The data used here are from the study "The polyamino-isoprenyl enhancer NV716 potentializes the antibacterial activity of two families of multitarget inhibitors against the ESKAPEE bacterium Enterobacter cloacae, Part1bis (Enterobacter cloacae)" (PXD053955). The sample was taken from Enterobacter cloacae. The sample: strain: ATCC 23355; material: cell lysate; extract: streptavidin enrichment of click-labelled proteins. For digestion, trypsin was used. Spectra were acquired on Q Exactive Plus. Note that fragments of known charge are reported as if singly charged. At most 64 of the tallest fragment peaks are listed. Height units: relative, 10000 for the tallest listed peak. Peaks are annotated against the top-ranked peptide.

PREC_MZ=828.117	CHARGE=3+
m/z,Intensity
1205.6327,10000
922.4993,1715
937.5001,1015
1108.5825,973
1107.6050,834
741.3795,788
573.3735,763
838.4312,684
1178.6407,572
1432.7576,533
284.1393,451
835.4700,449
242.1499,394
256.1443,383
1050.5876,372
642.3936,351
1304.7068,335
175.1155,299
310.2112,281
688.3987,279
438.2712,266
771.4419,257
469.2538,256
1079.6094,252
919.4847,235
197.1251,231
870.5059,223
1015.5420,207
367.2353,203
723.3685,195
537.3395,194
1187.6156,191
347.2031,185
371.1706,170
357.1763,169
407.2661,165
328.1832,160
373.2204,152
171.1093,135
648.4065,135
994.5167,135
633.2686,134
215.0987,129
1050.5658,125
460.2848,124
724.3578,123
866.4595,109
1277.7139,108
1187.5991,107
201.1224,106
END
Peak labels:
175.1155: y1
347.2031: y3
460.2848: y4
573.3735: y5
688.3987: y6
835.4700: y7
922.4993: y8
1108.5825: y9
1205.6327: y10
1304.7068: y11
1432.7576: y13
242.1499: b2
357.1763: b3
741.3795: b7
838.4312: b8
937.5001: b9
1050.5876: b10
1107.6050: b11
1178.6407: b12
1277.7139: b13
1187.6156: y10-H2O
723.3685: b7-H2O
724.3578: b7-NH3
919.4847: b9-H2O
1079.6094: a11
256.1443: internal PW-CO
284.1393: internal PW
310.2112: internal LPV
367.2353: internal PVLG
371.1706: internal PWS
407.2661: internal PLPV
438.2712: internal PVLGA
537.3395: internal PVLGAV
633.2686: internal PWSFD
Peptide candidates:
* LQDSSPLPVLGAVPWSFDLIATR (confidence 0.99)
Formula: C115H180N28O33
Intensity explained: 89%
Bonds covered: 17 of 22
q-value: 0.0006
Precursor neutral mass: 2481.329 Da